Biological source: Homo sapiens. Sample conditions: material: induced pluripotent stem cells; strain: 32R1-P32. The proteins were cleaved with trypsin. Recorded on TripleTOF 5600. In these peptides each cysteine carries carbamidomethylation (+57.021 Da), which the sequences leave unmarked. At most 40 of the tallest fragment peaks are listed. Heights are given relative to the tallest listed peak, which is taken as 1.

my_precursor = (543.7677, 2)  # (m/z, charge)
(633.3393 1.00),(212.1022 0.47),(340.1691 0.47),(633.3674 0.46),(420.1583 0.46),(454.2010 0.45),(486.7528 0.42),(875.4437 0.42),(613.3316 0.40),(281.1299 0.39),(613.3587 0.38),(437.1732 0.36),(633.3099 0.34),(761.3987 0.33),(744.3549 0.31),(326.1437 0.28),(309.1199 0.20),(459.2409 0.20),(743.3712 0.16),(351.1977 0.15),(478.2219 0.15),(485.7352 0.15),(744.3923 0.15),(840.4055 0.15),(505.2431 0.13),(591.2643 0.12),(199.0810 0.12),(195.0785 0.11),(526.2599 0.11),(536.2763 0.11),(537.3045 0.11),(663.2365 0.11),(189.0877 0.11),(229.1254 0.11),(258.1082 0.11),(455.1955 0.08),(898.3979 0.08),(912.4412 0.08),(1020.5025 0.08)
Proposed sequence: GGPNQPGQGFK (prob. 99%)
Elemental formula: C47H71N15O15; Theoretical neutral mass: 1085.5254 Da; Precursor mass error: -4.2 ppm; Intensity explained: 46%; Backbone bonds with an ion: 6 of 10; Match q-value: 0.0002; Protein: Transcription elongation factor A protein-like 8 (TCEAL8, Q8IYN2); Species: Homo sapiens; Order taken from the database: G7-Q8, G9-K11
Fragment ions:
b3 212.1022
b4-NH3 309.1199
b4 326.1437
y3 351.1977
b5-NH3 437.1732
b5 454.2010
y9++ 486.7528
y5 536.2763
y6 633.3393
y7-NH3 744.3549
y7 761.3987
y8 875.4437